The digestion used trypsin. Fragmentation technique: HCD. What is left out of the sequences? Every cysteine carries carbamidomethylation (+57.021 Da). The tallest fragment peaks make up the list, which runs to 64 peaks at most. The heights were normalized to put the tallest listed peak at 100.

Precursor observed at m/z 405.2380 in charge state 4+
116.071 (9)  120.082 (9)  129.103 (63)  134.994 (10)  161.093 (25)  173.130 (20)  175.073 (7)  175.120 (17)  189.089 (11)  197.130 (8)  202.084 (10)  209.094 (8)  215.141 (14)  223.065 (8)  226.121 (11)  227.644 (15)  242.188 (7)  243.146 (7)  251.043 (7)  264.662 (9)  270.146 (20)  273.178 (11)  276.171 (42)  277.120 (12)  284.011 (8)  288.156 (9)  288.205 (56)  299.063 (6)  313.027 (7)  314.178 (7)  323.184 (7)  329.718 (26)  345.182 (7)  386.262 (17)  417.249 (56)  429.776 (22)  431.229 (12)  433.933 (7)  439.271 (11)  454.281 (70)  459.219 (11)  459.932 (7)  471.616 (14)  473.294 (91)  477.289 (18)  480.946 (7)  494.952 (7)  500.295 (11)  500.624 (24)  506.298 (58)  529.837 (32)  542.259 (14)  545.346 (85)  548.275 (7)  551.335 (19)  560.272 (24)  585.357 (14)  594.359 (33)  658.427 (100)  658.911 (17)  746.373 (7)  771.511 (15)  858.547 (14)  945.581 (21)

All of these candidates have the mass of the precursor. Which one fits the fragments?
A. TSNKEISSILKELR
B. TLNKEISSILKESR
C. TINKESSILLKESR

A, which is TSNKEISSILKELR. b and y ions that find a matching peak: 21 for A, 3 for B and 7 for C.

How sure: confident, 99%
Fragment ions: 161.093: a2, 175.073: int. SS, 175.120: y1, 189.089: b2, 202.084: int. SN, 242.188: int. LK, 243.146: int. NK, 264.662: y4-NH3(2+), 270.146: int. ISS-H2O, 273.178: y4(2+), 288.156: int. ISS, 288.205: y2, 329.718: y5(2+), 386.262: y6(2+), 417.249: y3, 429.776: y7(2+), 431.229: b4, 439.271: y11(3+), 473.294: y8(2+), 477.289: y12(3+), 506.298: y13(3+), 529.837: y9(2+), 542.259: b5-H2O, 545.346: y4, 560.272: b5, 585.357: y10-H2O(2+), 594.359: y10(2+), 658.427: y5, 771.511: y6, 858.547: y7, 945.581: y8